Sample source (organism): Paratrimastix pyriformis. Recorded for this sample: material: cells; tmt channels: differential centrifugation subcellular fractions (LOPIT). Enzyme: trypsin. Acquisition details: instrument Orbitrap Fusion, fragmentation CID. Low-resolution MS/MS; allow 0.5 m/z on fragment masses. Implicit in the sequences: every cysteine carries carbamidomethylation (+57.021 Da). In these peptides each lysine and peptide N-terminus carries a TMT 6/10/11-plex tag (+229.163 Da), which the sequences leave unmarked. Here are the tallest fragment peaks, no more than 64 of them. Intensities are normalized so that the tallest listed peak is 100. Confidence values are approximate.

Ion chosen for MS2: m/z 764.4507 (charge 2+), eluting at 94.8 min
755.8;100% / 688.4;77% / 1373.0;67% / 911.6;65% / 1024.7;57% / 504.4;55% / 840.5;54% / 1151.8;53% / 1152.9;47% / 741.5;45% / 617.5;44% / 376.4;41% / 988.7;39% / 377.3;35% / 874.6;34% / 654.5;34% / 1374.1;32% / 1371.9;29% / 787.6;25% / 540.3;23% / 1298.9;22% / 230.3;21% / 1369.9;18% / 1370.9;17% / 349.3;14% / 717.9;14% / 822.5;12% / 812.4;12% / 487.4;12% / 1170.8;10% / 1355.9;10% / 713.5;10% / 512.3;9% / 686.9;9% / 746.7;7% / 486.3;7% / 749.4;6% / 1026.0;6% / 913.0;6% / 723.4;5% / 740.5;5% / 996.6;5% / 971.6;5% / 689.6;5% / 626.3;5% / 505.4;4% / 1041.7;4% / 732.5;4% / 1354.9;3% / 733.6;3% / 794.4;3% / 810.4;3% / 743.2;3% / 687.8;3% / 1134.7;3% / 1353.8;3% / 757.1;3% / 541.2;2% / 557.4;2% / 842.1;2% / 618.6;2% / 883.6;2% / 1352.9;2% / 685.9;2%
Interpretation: FYNSVAIQK (confident)
Mods: only the fixed ones | Elemental formula: C66[13C]8H116N14[15N]2O18 | Precursor mass error: +0.4 ppm | Share of listed intensity explained: 70% | Taxon: Paratrimastix pyriformis | Residues whose order the peaks leave open: none
Fragment matches:
755.8 parent-H2O(2+)
688.4 y4
911.6 b6
1024.7 b7
504.4 y2
840.5 b5
1151.8 y8
1152.9 y8 isotope
741.5 b4
617.5 y3
376.4 y1
988.7 y7
874.6 y6
654.5 b3
787.6 y5
540.3 b2
349.3 a1
822.5 b5-H2O
487.4 y2-NH3
713.5 a4
512.3 a2
723.4 b4-H2O
996.6 a7
971.6 y7-NH3
689.6 y4 isotope
626.3 a3
505.4 y2 isotope
541.2 b2 isotope
618.6 y3 isotope
883.6 a6